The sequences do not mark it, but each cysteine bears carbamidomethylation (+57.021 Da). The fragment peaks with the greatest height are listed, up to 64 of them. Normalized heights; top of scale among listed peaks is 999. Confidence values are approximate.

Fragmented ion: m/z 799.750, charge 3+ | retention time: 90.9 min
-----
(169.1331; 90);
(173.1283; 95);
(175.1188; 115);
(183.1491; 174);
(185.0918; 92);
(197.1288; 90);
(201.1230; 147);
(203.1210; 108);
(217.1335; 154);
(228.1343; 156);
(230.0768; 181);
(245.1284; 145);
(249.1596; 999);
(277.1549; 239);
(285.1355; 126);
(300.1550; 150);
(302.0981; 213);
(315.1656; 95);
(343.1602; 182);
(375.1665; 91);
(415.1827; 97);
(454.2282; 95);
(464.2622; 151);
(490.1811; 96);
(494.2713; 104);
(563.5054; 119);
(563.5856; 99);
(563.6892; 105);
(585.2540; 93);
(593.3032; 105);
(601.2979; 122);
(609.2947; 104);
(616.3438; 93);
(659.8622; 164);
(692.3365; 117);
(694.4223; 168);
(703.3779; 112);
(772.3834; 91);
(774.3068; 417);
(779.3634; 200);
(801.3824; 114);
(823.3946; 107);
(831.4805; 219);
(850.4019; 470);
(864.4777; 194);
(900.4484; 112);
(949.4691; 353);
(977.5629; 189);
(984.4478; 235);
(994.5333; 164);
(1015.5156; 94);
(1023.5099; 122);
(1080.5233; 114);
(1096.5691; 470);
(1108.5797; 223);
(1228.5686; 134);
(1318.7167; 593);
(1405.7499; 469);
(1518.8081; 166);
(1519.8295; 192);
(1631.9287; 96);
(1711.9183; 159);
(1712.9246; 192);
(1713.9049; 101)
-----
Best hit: YLSTDGELLSPINYHFLSSLK (high, 90%)
Mods: none
Calculated monoisotopic mass: 2396.2264 Da
Intensity explained: 33%
Backbone bonds with an ion: 7 of 20
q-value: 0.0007
Order taken from the database: Y1-L2, S3-E7, P11-I12, H15-K21
Matched peaks:
-----
(169.1331; 90) ?;
(173.1283; 95) ?;
(175.1188; 115) ?;
(183.1491; 174) ?;
(185.0918; 92) ?;
(197.1288; 90) ?;
(201.1230; 147) ?;
(203.1210; 108) ?;
(217.1335; 154) ?;
(228.1343; 156) ?;
(230.0768; 181) ?;
(245.1284; 145) ?;
(249.1596; 999) a2;
(277.1549; 239) b2;
(285.1355; 126) ?;
(300.1550; 150) int GEL;
(302.0981; 213) int DGE;
(315.1656; 95) ?;
(343.1602; 182) ?;
(375.1665; 91) ?;
(415.1827; 97) int DGEL;
(454.2282; 95) ?;
(464.2622; 151) ?;
(490.1811; 96) ?;
(494.2713; 104) ?;
(563.5054; 119) ?;
(563.5856; 99) ?;
(563.6892; 105) ?;
(585.2540; 93) ?;
(593.3032; 105) ?;
(601.2979; 122) ?;
(609.2947; 104) ?;
(616.3438; 93) ?;
(659.8622; 164) y11^2+;
(692.3365; 117) ?;
(694.4223; 168) ?;
(703.3779; 112) y12^2+;
(772.3834; 91) int PINYHF;
(774.3068; 417) ?;
(779.3634; 200) ?;
(801.3824; 114) ?;
(823.3946; 107) ?;
(831.4805; 219) y7;
(850.4019; 470) ?;
(864.4777; 194) ?;
(900.4484; 112) ?;
(949.4691; 353) ?;
(977.5629; 189) ?;
(984.4478; 235) ?;
(994.5333; 164) y8;
(1015.5156; 94) ?;
(1023.5099; 122) ?;
(1080.5233; 114) ?;
(1096.5691; 470) ?;
(1108.5797; 223) y9;
(1228.5686; 134) ?;
(1318.7167; 593) y11;
(1405.7499; 469) y12;
(1518.8081; 166) ?;
(1519.8295; 192) ?;
(1631.9287; 96) y14;
(1711.9183; 159) ?;
(1712.9246; 192) ?;
(1713.9049; 101) ?
-----

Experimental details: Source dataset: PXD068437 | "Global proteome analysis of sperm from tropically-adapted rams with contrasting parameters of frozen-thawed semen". Material from Ovis aries was analysed. The sample: strain: hair sheep. Cleavage enzyme: trypsin. Spectra from Q Exactive Plus.